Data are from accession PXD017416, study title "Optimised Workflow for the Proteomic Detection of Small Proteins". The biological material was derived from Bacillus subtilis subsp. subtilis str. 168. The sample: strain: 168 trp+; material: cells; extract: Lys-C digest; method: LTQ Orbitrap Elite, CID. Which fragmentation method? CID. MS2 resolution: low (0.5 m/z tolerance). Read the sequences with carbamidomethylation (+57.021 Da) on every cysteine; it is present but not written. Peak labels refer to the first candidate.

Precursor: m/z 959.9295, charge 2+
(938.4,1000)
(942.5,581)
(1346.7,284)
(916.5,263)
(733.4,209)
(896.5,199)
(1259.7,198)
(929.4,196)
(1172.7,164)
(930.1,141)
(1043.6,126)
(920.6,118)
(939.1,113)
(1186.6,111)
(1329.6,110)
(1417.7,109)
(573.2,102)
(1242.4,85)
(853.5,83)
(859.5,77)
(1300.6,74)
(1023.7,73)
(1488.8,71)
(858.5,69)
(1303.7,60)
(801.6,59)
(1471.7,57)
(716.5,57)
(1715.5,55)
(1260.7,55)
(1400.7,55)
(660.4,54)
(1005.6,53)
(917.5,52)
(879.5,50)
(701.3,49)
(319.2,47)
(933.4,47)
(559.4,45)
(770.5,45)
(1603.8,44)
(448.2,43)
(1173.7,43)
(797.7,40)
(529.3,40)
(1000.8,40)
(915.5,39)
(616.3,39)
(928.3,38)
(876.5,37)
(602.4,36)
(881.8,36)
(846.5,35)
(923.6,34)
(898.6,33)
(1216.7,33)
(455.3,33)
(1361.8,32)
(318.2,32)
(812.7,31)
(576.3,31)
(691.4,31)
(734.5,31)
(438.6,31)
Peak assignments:
319.2 y3+
448.2 y4+
733.4 y6+
896.5 y7+
1043.6 y8+
1172.7 y9+
1259.7 y10+
1346.7 y11+
1417.7 y12+
1488.8 y13+
1603.8 y14+
573.2 b6+
660.4 b7+
876.5 b9+
1023.7 b10+
1186.6 b11+
1300.6 b12+
602.4 y5-NH3+
716.5 y6-NH3+
879.5 y7-NH3+
1329.6 y11-NH3+
1400.7 y12-NH3+
1005.6 b10-H2O+
734.5 y6+ 13C
1173.7 y9+ 13C
1260.7 y10+ 13C
Peptide: LAMDAASSEFYNK[Carbamyl]EDGK
Reliability: 0.90
Calculated mass: 1917.8415 Da
Protein: Enolase (eno, P37869)
Taxon: Bacillus subtilis
Measured neutral mass: 1917.844 Da